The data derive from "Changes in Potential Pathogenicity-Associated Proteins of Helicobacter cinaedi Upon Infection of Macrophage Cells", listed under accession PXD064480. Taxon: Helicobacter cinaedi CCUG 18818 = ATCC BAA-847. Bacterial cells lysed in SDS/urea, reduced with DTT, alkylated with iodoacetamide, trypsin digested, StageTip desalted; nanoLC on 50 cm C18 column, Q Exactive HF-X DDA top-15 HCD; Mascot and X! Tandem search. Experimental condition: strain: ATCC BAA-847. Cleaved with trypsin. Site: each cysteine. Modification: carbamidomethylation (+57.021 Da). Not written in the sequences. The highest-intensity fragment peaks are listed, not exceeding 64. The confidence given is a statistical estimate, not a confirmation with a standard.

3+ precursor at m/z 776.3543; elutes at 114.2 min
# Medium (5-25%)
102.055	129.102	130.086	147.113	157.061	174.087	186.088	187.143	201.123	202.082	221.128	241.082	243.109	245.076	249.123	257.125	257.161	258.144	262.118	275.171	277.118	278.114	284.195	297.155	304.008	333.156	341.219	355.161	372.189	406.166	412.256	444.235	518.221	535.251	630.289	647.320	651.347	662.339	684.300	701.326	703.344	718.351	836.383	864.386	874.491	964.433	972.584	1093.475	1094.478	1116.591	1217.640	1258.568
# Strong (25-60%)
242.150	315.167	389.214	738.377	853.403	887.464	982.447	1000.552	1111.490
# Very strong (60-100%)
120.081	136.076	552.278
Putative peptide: NSLFNAAYSTFEEDSVYNQK
Estimated confidence: very strong
Lower-ranked matches: none
Mods: none
Theoretical neutral mass: 2326.0390 Da
Error: +0.9 ppm
Explained intensity: 77%
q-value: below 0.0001
Protein: Argininosuccinate synthase (argG, A0AAI8MPP7)
Location: 361-380
Species: Helicobacter cinaedi
Observed mass: 2326.041 Da
Order not shown by the fragments: N1-S2, F4-A6, Y8-T10
Fragment annotation: imm E = 102.055, imm F = 120.081, y1-H2O = 129.102, y1-NH3 = 130.086, imm Y = 136.076, y1 = 147.113, a2 = 174.087, NA internal = 186.088, SL internal = 201.123, b2 = 202.082, TF-CO internal = 221.128, NQ internal = 243.109, ED internal = 245.076, TF internal = 249.123, NAA internal = 257.125, y2-H2O = 257.161, y2-NH3 = 258.144, FN internal = 262.118, y2 = 275.171, FE internal = 277.118, YN internal = 278.114, b3-H2O = 297.155, b3 = 315.167, FNA internal = 333.156, y3-NH3 = 372.189, y3 = 389.214, y4-NH3 = 535.251, y4 = 552.278, b6-NH3 = 630.289, b6 = 647.320, y5 = 651.347, b7-NH3 = 701.326, b7 = 718.351, y6 = 738.377, y7-NH3 = 836.383, y7 = 853.403, b8-NH3 = 864.386, y8-H2O = 964.433, y8 = 982.447, y9-H2O = 1093.475, y9-H2O isotope = 1094.478, y9 = 1111.490, y10 = 1258.568